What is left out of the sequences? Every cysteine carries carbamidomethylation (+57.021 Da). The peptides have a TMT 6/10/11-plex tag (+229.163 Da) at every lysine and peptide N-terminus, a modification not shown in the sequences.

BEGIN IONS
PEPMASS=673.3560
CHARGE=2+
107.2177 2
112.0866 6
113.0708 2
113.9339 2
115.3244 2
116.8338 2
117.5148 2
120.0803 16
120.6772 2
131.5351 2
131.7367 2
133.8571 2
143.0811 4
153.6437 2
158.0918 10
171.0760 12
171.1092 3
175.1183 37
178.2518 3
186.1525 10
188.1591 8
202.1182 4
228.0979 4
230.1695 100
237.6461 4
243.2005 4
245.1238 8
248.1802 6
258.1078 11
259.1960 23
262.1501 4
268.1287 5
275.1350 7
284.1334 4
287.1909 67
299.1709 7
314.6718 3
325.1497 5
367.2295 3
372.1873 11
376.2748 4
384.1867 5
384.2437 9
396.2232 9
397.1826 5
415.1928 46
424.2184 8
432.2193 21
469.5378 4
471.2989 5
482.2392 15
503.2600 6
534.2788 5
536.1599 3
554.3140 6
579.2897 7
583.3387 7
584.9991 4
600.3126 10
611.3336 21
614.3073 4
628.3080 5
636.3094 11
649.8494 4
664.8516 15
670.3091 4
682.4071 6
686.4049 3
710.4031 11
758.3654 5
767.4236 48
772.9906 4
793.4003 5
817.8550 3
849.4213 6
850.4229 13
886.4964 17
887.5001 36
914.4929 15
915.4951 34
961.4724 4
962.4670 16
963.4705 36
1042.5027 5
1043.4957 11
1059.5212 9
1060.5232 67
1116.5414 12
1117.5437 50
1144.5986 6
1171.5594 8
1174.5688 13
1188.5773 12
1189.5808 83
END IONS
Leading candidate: GPP[Oxidation]GGVGFP[Oxidation]GSR - favoured, 75%
Neutral mass: 1344.697 Da
Fragment assignments: 112.0866 is imm(R-NH3), 120.0803 is imm(F), 158.0918 is y1-NH3, 175.1183 is y1, 228.0979 is internal-P[Oxidation]GG, 230.1695 is tag ion, 245.1238 is y2-NH3, 258.1078 is internal-P[Oxidation]GS, 259.1960 is a1, 262.1501 is y2, 268.1287 is internal-PP[Oxidation]G, 287.1909 is b1, 325.1497 is internal-PP[Oxidation]GG, 384.1867 is internal-P[Oxidation]GGVG, 384.2437 is b2, 415.1928 is y4-NH3, 424.2184 is internal-PP[Oxidation]GGV, 432.2193 is y4, 554.3140 is b4, 579.2897 is y5, 583.3387 is a5, 611.3336 is b5, 636.3094 is y6, 682.4071 is a6, 710.4031 is b6, 767.4236 is b7, 849.4213 is y9, 886.4964 is a8, 914.4929 is b8, 962.4670 is y10, 1042.5027 is y11-NH3, 1059.5212 is y11

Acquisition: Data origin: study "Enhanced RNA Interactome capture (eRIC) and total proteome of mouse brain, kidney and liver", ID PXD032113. The origin of the sample is Mus musculus. Sample conditions: strain: C57BL/6J; genotype: wild type. Proteolysis was carried out with trypsin. Note that the instrument was Orbitrap Fusion Lumos.